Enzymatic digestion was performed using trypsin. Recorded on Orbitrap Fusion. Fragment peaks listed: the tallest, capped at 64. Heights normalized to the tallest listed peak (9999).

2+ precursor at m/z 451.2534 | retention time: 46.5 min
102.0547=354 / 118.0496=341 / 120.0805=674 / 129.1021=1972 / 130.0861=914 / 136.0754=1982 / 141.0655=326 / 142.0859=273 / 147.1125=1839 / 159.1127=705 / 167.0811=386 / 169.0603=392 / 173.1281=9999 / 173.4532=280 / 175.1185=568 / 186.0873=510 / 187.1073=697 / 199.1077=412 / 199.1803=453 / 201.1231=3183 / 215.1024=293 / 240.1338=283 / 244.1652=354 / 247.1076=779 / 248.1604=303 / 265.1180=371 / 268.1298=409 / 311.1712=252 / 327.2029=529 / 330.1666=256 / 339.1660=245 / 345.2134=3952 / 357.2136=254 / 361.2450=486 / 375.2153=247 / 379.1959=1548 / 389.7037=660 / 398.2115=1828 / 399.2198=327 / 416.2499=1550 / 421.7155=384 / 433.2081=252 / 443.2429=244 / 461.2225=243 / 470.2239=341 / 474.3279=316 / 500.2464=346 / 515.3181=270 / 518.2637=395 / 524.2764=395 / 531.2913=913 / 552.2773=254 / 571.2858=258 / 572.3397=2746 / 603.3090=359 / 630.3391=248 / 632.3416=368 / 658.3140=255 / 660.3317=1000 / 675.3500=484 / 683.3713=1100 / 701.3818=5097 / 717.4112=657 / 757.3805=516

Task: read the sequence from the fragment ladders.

The 2+ precursor ion, m/z 451.2534, has neutral mass 900.492 Da.

y series | from C-terminus | start H2O + H+ (19.018):
y1 147.1125: +128.0947 = K
y2 248.1604: +101.0479 = T
y3 345.2134: +97.0530 = P
y4 416.2499: +71.0365 = A
y5 515.3181: +99.0682 = V
y6 572.3397: +57.0216 = G
y7 701.3818: +129.0421 = E
Step from the last y ion to MH+: 200.12 = tentatively L/I + S, or T + V, order unknown

Reading the b ions from the N-terminus, with a proton (1.007) as the start:
b2 201.1231: +200.1158 = tentatively L/I + S, or T + V, order unknown
b3 330.1666: +129.0435 = E

From these steps alone: {200.1158}EGVAPTK.

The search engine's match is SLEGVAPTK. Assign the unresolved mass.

- SL: calculated 200.116, observed 200.1158
Peptide mass: 900.492 Da (calculated).

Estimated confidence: very strong, 99%
Peaks accounted for: [(102.0547, "imm. E"), (129.1021, "y1-H2O"), (130.0861, "y1-NH3"), (147.1125, "y1"), (173.1281, "a2"), (199.1077, "internal PT"), (201.1231, "b2"), (248.1604, "y2"), (327.2029, "y3-H2O"), (330.1666, "b3"), (345.2134, "y3"), (399.2198, "y4-NH3"), (416.2499, "y4"), (515.3181, "y5"), (572.3397, "y6"), (683.3713, "y7-H2O"), (701.3818, "y7")]